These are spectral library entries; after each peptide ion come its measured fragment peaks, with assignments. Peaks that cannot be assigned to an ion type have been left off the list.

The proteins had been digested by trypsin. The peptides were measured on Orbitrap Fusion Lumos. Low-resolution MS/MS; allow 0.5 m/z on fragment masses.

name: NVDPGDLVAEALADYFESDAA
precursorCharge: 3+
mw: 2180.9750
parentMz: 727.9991
mass_to_charge: [161.13, 186.17, 214.21, 329.20, 426.23, 505.69, 541.52, 580.29, 639.39, 694.37, 711.38, 782.40, 792.39, 810.42, 864.40, 881.44, 899.41, 993.51, 1010.51, 1081.54, 1194.62, 1380.69]
ab: [10, 31, 25, 14, 10, 19, 18, 12, 8, 13, 78, 10, 13, 100, 11, 50, 11, 12, 45, 66, 13, 21]
label: ["y2", "a2", "b2", "b3", "b4", "b10 2+", "b11 2+", "b6-H2O", "y6", "b7-NH3", "b7", "a8", "b8-H2O", "b8", "b9-NH3", "b9", "y8-H2O", "b10-NH3", "b10", "b11", "b12", "b14"]
Confidence: high, 99%

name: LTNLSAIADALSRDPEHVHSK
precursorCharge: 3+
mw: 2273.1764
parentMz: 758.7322
mass_to_charge: [187.23, 215.27, 311.29, 329.33, 353.28, 371.33, 414.39, 442.35, 470.36, 600.45, 607.42, 688.67, 781.71, 815.53, 833.52, 838.24, 873.77, 908.27, 917.27, 948.68, 964.72, 973.82, 1030.84, 1081.30, 1191.63, 1304.72, 1375.76, 1561.85]
ab: [4, 4, 7, 9, 2, 10, 4, 2, 4, 2, 4, 11, 21, 3, 20, 26, 36, 13, 100, 3, 5, 23, 43, 15, 5, 3, 6, 3]
label: ["a2", "b2", "b3-H2O", "b3", "y3-H2O", "y3", "a4", "b4", "y4", "b6", "y5", "y12 2+", "y14 2+", "y7-H2O", "y7", "y15 2+", "y16 2+", "y17-H2O 2+", "y17 2+", "y8", "y18-H2O 2+", "y18 2+", "y19 2+", "y20 2+", "y10", "y11", "y12", "y14"]
Confidence: high, 99%

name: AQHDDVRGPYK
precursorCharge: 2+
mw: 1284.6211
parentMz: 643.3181
mass_to_charge: [183.16, 200.21, 337.22, 452.34, 464.32, 544.01, 567.17, 570.44, 602.38, 607.92, 620.47, 634.18, 719.48, 834.51, 931.60, 949.50, 958.51, 1068.59, 1086.59, 1111.59]
ab: [4, 5, 7, 6, 3, 100, 14, 11, 5, 12, 7, 12, 24, 17, 4, 37, 5, 4, 55, 3]
label: ["b2-NH3", "b2", "b3", "b4", "y4", "y9 2+", "b5", "b10 2+", "y5-H2O", "y10 2+", "y5", "prec-H2O 2+", "y6", "y7", "y8-H2O", "y8", "b9-H2O", "y9-H2O", "y9", "a10"]
Confidence: high, 99%

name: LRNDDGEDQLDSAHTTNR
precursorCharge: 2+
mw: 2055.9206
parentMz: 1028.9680
mass_to_charge: [175.08, 253.20, 491.25, 499.31, 611.38, 614.36, 628.37, 699.51, 786.48, 800.46, 884.56, 897.43, 901.52, 915.47, 972.67, 1014.56, 1020.33, 1043.52, 1124.61, 1125.59, 1142.61, 1156.63, 1239.62, 1253.66, 1257.68, 1271.61, 1358.71, 1401.71, 1425.69, 1429.69, 1443.72, 1540.77, 1558.77, 1566.75, 1673.87, 1769.78, 1787.83, 1882.95]
ab: [3, 3, 4, 16, 2, 49, 4, 3, 54, 7, 4, 4, 6, 47, 3, 5, 100, 3, 3, 9, 45, 4, 3, 3, 10, 56, 2, 4, 6, 7, 67, 6, 22, 5, 3, 4, 7, 7]
label: ["y1", "b2-NH3", "y4", "b4", "y5-NH3", "b5", "y5", "y6", "y7", "b7", "y8-NH3", "b8-H2O", "y8", "b8", "y17 2+", "y9", "prec-H2O 2+", "b9", "y10-H2O", "y10-NH3", "y10", "b10", "y11-H2O", "b11-H2O", "y11", "b11", "b12", "a13", "y13-H2O", "b13", "y13", "y14-H2O", "y14", "b14", "y15", "y16-H2O", "y16", "b17"]
Confidence: high, 99%

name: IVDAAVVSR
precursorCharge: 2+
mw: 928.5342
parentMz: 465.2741
mass_to_charge: [175.14, 185.18, 213.16, 328.21, 361.33, 460.32, 461.49, 470.34, 531.36, 602.40, 699.42, 717.43, 816.49]
ab: [2, 17, 6, 4, 3, 8, 1, 1, 11, 17, 2, 100, 21]
label: ["y1", "a2", "b2", "b3", "y3", "y4", "y4 13C", "b5", "y5", "y6", "y7-H2O", "y7", "y8"]
Confidence: high, 99%